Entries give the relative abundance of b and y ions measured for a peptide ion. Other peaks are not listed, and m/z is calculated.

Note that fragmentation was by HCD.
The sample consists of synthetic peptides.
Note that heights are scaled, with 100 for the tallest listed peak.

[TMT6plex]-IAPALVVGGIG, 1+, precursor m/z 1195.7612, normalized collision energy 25
343.254	20	b1
402.235	2	y5
414.291	63	b2
501.303	2	y6
511.344	3	b3
582.381	20	b4
614.387	1	y7
695.465	53	b5
782.477	27	y9
794.534	100	b6
853.514	22	y10
893.602	97	b7
950.624	30	b8
1007.645	30	b9
1120.729	74	b10

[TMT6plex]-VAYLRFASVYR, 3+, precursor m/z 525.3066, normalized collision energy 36
175.119	37	y1
329.239	6	b1
338.182	2	y2
400.276	12	b2
416.766	8	b5^2+
437.251	3	y3
524.283	10	y4
525.819	100	b7^2+
563.339	17	b3
569.335	11	b8^2+
595.320	10	y5
618.869	13	b9^2+
623.341	7	y10^2+
676.423	4	b4
700.400	12	b10^2+
742.388	16	y6

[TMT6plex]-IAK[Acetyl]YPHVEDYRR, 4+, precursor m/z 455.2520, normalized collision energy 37
175.119	22	y1
247.645	100	y3^2+
292.702	3	b3^2+
305.159	2	y4^2+
325.498	1	y7^3+
343.254	10	b1
369.680	2	y5^2+
414.291	14	b2
419.214	7	y6^2+
487.744	12	y7^2+
491.290	8	b6^2+
494.283	4	y3
536.270	18	y8^2+
540.824	2	b7^2+
584.397	33	b3
605.345	3	b8^2+
609.310	1	y4
617.802	1	y9^2+
662.859	4	b9^2+
738.353	2	y5
747.460	16	b4
837.421	1	y6

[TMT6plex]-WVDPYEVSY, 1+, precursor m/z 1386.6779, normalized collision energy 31
416.250	22	b1
515.318	16	b2
630.345	100	b3
727.398	2	b4
757.340	2	y6
890.461	7	b5
1019.504	22	b6
1118.572	8	b7
1205.604	3	b8

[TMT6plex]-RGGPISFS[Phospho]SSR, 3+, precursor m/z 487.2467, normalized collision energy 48
175.119	61	y1
193.639	31	b1^2+
222.150	6	b2^2+
250.661	100	b3^2+
262.151	10	y2
299.187	47	b4^2+
349.183	15	y3
355.729	15	b5^2+
386.271	12	b1
399.245	23	b6^2+
472.779	4	b7^2+
500.314	21	b3
597.367	9	b4
710.451	4	b5
797.483	3	b6

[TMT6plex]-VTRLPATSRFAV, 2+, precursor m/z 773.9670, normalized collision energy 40
118.086	12	y1
189.123	23	y2
329.239	92	b1
336.192	8	y3
430.286	15	b2
484.808	8	b7^2+
492.293	12	y4
528.324	15	b8^2+
579.325	8	y5
586.387	65	b3
606.375	73	b9^2+
609.851	15	y11^2+
679.909	23	b10^2+
699.471	15	b4
715.427	42	b11^2+
848.462	100	y8
961.547	50	y9
968.609	8	b7
1055.641	15	b8

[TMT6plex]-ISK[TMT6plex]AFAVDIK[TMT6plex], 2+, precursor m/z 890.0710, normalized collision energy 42
343.254	39	b1
376.276	79	y1
430.286	21	b2
489.360	100	y2
503.328	9	b5^2+
604.387	21	y3
645.895	20	b8^2+
703.455	13	y4
774.492	13	y5
787.544	36	b3
858.581	37	b4
921.561	11	y6
992.598	9	y7
1005.650	28	b5
1076.687	21	b6
1175.755	9	b7
1290.782	30	b8

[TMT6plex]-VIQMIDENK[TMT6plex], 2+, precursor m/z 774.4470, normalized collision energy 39
329.239	100	b1
376.276	25	y1
442.323	50	b2
490.319	31	y2
570.381	54	b3
619.361	46	y3
701.422	38	b4
734.388	28	y4
814.506	15	b5
847.472	19	y5
929.533	28	b6
978.513	20	y6
1058.575	8	b7
1106.571	13	y7
1172.618	5	b8
1219.655	22	y8

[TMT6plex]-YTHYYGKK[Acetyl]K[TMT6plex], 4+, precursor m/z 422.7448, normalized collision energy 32
273.694	12	y2^2+
316.174	55	b3^2+
337.742	6	y3^2+
366.252	48	y4^2+
376.276	91	y1
393.234	21	b1
397.705	24	b4^2+
398.899	13	y7^3+
432.582	4	y8^3+
438.234	6	b8^3+
447.784	100	y5^2+
479.237	7	b5^2+
494.281	67	b2
507.748	9	b6^2+
529.316	95	y6^2+
546.381	26	y2
597.845	5	y7^2+
631.340	48	b3
648.369	4	y8^2+
731.498	16	y4
794.403	4	b4
894.561	2	y5

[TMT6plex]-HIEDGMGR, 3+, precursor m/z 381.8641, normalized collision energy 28
175.119	4	y1
184.118	11	b1^2+
232.140	10	y2
240.660	4	b2^2+
305.182	14	b3^2+
362.695	8	b4^2+
363.181	6	y3
367.229	100	b1
391.206	4	b5^2+
420.202	38	y4
480.313	15	b2
535.229	38	y5
609.356	1	b3
664.272	26	y6
777.356	1	y7
781.404	2	b5

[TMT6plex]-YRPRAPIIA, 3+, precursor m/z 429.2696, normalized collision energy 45
203.139	8	y2
275.171	26	b2^2+
323.697	4	b3^2+
393.234	100	b1
401.748	26	b4^2+
437.266	5	b5^2+
485.793	35	b6^2+
542.335	2	b7^2+
549.335	6	b2
646.387	11	b3
737.467	1	y7
802.489	2	b4
970.578	3	b6

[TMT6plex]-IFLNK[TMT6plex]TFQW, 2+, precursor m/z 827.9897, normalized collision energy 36
205.097	2	y1
333.156	5	y2
343.254	99	b1
490.323	68	b2
537.857	35	b5^2+
588.381	55	b6^2+
603.407	43	b3
661.915	65	b7^2+
717.450	33	b4
725.945	100	b8^2+
938.530	26	y5
1052.573	42	y6
1074.708	8	b5
1165.657	48	y7
1175.755	4	b6
1312.725	76	y8

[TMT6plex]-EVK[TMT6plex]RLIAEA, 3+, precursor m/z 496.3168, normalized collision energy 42
219.098	18	y2
290.135	8	y3
359.213	79	b1
408.273	100	b3^2+
458.281	18	b2
486.324	11	b4^2+
515.335	5	y7^2+
542.866	13	b5^2+
564.869	21	y8^2+
599.408	8	b6^2+
634.926	3	b7^2+
672.404	5	y6